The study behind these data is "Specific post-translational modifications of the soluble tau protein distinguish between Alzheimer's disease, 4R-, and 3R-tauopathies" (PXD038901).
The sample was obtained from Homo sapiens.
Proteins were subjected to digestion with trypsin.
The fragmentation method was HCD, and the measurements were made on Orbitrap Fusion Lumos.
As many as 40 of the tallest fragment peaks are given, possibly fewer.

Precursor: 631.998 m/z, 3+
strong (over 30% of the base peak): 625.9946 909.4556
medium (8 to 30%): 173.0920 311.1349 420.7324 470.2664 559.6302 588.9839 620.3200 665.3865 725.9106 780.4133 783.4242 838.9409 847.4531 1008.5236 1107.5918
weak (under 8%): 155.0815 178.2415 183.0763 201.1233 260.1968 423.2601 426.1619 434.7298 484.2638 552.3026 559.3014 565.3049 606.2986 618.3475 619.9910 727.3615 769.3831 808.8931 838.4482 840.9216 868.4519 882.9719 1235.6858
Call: EAQDSKKVVEDIEYLK
Posterior probability: 0.99
Also possible: none in contention
Mods: none
Theoretical neutral mass: 1892.9731 Da
Share of listed intensity explained: 85%
Backbone bonds with an ion: 13 of 15
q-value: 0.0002
Protein: NADH dehydrogenase [ubiquinone] 1 alpha subcomplex subunit 10, mitochondrial (NDUFA10, O95299)
Location: 262-277
Organism: Homo sapiens
Measured neutral mass: 1892.972 Da
Stretches of unproven order: S5-K6, L15-K16
Fragment annotation: 625.9946 = parent-H2O 3+ | 909.4556 = y7 | 783.4242 = y13 2+ | 1008.5236 = y8 | 780.4133 = y6 | 847.4531 = y14 2+ | 725.9106 = y12 2+ | 838.9409 = y14-NH3 2+ | 588.9839 = y15 3+ | 173.0920 = a2 | 1107.5918 = y9 | 665.3865 = y5 | 311.1349 = b3-H2O | 423.2601 = y3 | 183.0763 = b2-H2O | 565.3049 = y14 3+ | 552.3026 = y4 | 882.9719 = y15 2+ | 727.3615 = b13-H2O 2+ | 434.7298 = b8-H2O 2+ | 260.1968 = y2 | 838.4482 = y14-H2O 2+ | 484.2638 = b9-H2O 2+ | 868.4519 = b8-H2O | 769.3831 = b7-H2O | 606.2986 = b11-H2O 2+ | 808.8931 = b14-H2O 2+ | 426.1619 = b4-H2O | 1235.6858 = y10 | 618.3475 = y10 2+